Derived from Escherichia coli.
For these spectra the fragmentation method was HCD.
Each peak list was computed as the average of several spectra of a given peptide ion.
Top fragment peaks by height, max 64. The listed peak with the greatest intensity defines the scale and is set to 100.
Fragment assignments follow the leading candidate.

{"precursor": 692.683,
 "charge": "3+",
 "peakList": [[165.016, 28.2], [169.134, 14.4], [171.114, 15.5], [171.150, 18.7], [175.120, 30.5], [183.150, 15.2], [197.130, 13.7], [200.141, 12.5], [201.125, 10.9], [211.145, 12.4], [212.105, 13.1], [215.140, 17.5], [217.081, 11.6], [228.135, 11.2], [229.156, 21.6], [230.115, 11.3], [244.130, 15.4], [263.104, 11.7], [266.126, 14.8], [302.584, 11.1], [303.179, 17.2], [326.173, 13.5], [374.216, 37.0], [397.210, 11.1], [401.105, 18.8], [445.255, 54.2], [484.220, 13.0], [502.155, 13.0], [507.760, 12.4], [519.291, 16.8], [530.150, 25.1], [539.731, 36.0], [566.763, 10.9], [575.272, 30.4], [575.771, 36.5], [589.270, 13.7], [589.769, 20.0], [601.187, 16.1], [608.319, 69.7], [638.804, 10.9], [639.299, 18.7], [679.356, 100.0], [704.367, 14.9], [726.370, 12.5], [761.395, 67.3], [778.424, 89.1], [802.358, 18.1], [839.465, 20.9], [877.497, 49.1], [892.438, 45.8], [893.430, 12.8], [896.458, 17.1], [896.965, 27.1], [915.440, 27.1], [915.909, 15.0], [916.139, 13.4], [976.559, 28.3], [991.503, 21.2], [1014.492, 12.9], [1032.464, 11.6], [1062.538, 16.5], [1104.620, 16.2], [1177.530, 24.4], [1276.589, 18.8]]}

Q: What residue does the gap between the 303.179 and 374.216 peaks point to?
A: Gap: 71.037 | Match: alanine (A) | Residue mass: 71.037

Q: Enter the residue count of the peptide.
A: Length: 19 residues.

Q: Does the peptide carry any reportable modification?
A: Yes. Modification list: methylthio (MMTS) blocking on N3.

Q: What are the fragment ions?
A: y1 +R 175.120, y3 +GA 303.179, y4 +A 374.216, y5 +A 445.255, y6 +Y 608.319, y7 +A 679.356, y8 +V 778.424, y9 +V 877.497, y10 +V 976.559, y11 +Q 1104.620, b2 +DF 263.104, y8-NH3 761.395

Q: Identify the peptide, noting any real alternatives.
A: DFN[+45.9877]EALVHQVVVAYAAGAR
Assignment confidence: firm, 99%

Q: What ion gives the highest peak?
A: mz=679.356; ion=y7; description=the last 7 residues (AYAAGAR), charge 1+